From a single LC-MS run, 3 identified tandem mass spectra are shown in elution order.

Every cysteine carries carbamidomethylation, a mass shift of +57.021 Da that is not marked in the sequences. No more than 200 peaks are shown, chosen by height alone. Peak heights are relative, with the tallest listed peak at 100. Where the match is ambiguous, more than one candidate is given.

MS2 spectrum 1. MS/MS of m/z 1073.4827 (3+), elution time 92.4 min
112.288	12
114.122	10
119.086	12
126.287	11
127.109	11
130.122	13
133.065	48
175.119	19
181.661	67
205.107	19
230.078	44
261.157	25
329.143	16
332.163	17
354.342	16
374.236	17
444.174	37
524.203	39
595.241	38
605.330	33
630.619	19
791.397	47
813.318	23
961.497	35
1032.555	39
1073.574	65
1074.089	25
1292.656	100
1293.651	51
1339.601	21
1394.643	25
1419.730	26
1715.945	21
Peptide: DNVDVAGQPSM(+15.99)HGTDAWEPYAAVADSEITR - 90%
Mass error: +0.1 ppm; Share of listed intensity explained: 40%; Backbone bonds with an ion: 8 of 29; Species: Mycobacterium tuberculosis
Identified fragments: 175.119 (y1) | 230.078 (b2) | 329.143 (b3) | 332.163 (int(PYA)) | 444.174 (b4) | 605.330 (y5) | 791.397 (y7) | 961.497 (y9) | 1292.656 (y12) | 1293.651 (y12 13C)

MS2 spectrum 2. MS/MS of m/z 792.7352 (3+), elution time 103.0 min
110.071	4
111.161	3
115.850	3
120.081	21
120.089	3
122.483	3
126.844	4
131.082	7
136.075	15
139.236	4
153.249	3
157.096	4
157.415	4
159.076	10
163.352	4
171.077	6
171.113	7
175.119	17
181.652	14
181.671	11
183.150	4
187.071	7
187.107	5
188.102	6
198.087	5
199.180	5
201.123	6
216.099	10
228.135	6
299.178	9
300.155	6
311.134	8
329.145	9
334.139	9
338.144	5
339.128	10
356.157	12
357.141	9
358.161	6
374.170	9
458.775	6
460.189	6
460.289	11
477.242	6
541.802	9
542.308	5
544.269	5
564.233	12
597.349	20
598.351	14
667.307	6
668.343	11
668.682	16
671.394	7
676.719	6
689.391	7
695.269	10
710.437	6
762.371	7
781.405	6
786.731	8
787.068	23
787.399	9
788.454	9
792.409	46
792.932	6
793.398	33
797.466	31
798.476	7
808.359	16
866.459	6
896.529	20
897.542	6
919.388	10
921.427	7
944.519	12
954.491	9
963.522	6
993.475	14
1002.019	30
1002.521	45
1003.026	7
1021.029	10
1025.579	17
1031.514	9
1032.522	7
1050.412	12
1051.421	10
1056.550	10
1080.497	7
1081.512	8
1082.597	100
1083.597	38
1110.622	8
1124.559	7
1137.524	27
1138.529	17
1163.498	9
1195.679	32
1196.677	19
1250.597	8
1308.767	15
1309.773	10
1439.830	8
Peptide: QSGTPSSYEMLIGEVSLHTALR - 99%
Mass error: +2.0 ppm; Share of listed intensity explained: 59%; Backbone bonds with an ion: 15 of 21; Species: Mycobacterium tuberculosis
Identified fragments: 110.071 (Imm-H) | 131.082 (int(GT-28)) | 136.075 (Imm-Y) | 159.076 (int(GT)) | 171.113 (int(IG)) | 175.119 (y1) | 187.071 (int(GE)) | 187.107 (int(VS)) | 188.102 (a2) | 198.087 (b2-18) | 201.123 (int(SL)) | 216.099 (b2) | 299.178 (y5(2+)) | 300.155 (int(IGE)) | 356.157 (b4-18) | 357.141 (b4-17) | 374.170 (b4) | 460.289 (y4) | 541.802 (y10(2+)) | 542.308 (y10(2+) 13C) | 564.233 (int(PSSYE)) | 597.349 (y5) | 598.351 (y5 13C) | 695.269 (int(PSSYEM)) | 710.437 (y6) | 786.731 (parent-18(3+)) | 787.068 (parent-17(3+)) | 787.399 (parent-17(3+) 13C) | 797.466 (y7) | 798.476 (y7 13C) | 808.359 (b8) | 866.459 (y15(2+)) | 896.529 (y8) | 919.388 (b9-18) | 1002.019 (y18(2+)) | 1002.521 (y18(2+) 13C) | 1003.026 (y18(2+) 13C2) | 1025.579 (y9) | 1050.412 (b10-18) | 1051.421 (b10-18 13C) | 1082.597 (y10) | 1083.597 (y10 13C) | 1124.559 (y21(2+)) | 1163.498 (b11-18) | 1195.679 (y11) | 1196.677 (y11 13C) | 1308.767 (y12) | 1309.773 (y12 13C)

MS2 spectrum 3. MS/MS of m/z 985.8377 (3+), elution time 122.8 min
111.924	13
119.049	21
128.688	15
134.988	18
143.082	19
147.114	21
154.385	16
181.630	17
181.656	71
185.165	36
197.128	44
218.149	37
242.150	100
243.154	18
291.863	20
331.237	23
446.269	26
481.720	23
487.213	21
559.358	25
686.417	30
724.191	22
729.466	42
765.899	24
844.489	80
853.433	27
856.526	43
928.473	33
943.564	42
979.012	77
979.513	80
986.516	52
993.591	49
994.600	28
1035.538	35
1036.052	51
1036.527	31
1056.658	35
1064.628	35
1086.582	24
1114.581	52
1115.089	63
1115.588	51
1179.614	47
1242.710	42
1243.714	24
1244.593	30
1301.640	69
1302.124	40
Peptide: AAVIDEEGTLTFSELDEAAHAVANGLLAK - 90%
Mass error: +1.3 ppm; Share of listed intensity explained: 43%; Backbone bonds with an ion: 13 of 28; Species: Mycobacterium tuberculosis
Identified fragments: 143.082 (b2) | 147.114 (y1) | 218.149 (y2) | 242.150 (b3) | 243.154 (b3 13C) | 331.237 (y3) | 686.417 (y7) | 856.526 (y9) | 928.473 (y18(2+)) | 979.012 (y19(2+)) | 979.513 (y19(2+) 13C) | 993.591 (y10) | 994.600 (y10 13C) | 1035.538 (y20(2+)) | 1064.628 (y11) | 1114.581 (y22(2+)) | 1115.089 (y22(2+) 13C) | 1115.588 (y22(2+) 13C2)
Probably mixed in: GAESAAPLGVAAASSAFEQGELVDGLISAIR [z=3] - 446.269 (y4) | 487.213 (b6) | 559.358 (y5) | 729.466 (y7) | 844.489 (y8) | 943.564 (y9) | 1242.710 (y12)

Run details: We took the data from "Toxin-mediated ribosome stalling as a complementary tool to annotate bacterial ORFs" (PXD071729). The sample was sourced from Mycobacterium tuberculosis H37Rv. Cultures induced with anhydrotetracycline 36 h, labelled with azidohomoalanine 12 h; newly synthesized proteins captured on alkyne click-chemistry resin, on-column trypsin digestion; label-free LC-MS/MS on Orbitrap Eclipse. The protease here was trypsin. Recorded on Orbitrap Eclipse.